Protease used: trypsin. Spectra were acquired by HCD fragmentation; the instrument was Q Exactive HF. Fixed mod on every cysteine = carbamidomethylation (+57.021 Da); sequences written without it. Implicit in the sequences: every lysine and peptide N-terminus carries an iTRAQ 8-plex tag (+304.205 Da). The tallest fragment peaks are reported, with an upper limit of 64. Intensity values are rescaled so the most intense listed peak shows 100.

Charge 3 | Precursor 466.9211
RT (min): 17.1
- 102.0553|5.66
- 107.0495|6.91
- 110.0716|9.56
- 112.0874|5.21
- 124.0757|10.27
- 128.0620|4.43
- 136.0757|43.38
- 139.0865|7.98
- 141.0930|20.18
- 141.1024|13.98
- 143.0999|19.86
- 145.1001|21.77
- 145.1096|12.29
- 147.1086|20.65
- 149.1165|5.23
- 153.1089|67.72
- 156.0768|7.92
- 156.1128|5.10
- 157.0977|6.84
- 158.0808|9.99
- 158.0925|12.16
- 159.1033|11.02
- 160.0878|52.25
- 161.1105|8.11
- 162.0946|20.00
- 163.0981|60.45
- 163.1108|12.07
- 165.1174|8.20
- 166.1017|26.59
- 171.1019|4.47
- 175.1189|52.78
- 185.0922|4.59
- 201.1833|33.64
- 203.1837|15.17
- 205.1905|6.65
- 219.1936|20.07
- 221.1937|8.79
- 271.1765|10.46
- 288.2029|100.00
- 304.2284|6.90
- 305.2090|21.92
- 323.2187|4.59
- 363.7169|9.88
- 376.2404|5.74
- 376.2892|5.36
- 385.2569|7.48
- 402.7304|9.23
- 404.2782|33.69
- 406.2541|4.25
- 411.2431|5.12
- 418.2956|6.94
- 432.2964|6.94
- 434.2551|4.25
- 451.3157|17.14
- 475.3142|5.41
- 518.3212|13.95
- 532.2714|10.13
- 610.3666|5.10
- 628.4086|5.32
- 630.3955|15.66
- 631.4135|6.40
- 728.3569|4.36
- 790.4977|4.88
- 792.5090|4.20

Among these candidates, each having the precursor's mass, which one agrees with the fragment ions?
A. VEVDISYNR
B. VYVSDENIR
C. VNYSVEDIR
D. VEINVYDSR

(C)
Matching the b and y ions to the spectrum gives 2 for A, 3 for B, 5 for C and 2 for D.

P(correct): 98%
Peak assignments: 175.12 -> y1 +R, 288.20 -> y2 +I, 532.27 -> y4 +ED, 404.28 -> b1 +V, 518.32 -> b2 +N, 158.09 -> y1-NH3, 271.18 -> y2-NH3, 376.29 -> a1, 102.06 -> immonium E, 112.09 -> immonium R-NH3, 136.08 -> immonium Y